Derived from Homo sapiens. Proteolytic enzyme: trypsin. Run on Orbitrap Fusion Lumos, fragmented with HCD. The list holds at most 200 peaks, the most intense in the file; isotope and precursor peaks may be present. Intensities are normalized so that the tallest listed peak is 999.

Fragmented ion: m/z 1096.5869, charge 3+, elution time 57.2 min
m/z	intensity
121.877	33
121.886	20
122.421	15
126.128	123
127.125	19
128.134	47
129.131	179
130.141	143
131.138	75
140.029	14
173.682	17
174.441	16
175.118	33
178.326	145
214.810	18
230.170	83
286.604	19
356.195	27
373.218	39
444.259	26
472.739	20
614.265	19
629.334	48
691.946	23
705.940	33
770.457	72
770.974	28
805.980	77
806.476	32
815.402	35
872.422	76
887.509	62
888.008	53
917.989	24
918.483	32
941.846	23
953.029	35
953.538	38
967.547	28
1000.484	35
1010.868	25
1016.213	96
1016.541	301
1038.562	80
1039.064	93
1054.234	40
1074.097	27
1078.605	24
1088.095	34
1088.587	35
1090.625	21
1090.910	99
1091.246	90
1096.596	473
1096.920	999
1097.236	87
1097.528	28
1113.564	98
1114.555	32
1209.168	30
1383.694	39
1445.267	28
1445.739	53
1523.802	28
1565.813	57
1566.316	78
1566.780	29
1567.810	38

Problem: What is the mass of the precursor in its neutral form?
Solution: Result 3286.739 Da; calc: (m/z − 1.00728) × 3.

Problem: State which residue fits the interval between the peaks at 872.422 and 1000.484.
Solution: Gap: 128.062 | Match: glutamine (Q) | Residue mass: 128.059

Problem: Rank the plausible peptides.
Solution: AGIPK(tmt)EEVK(tmt)EAYMGNVLQGGEGQAPTR
Confidence: high

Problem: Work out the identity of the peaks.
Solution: 126.128 reporter ion, 127.125 reporter ion, 128.134 reporter ion, 129.131 reporter ion, 130.141 reporter ion, 131.138 reporter ion, 175.118 y1, 230.170 intact tag, 356.195 y3-NH3, 373.218 y3, 444.259 y4, 629.334 y6, 705.940 b9++, 770.457 b10++, 805.980 b11++, 806.476 b11++ iso1, 815.402 y8, 872.422 y9, 887.509 b12++, 888.008 b12++ iso1, 953.029 b13++, 953.538 b13++ iso1, 1000.484 y10, 1038.562 b15++, 1039.064 b15++ iso1, 1088.095 b16++, 1088.587 b16++ iso1, 1090.910 p-NH3+++, 1091.246 p-NH3+++ iso1, 1113.564 y11, 1383.694 y14, 1523.802 y24++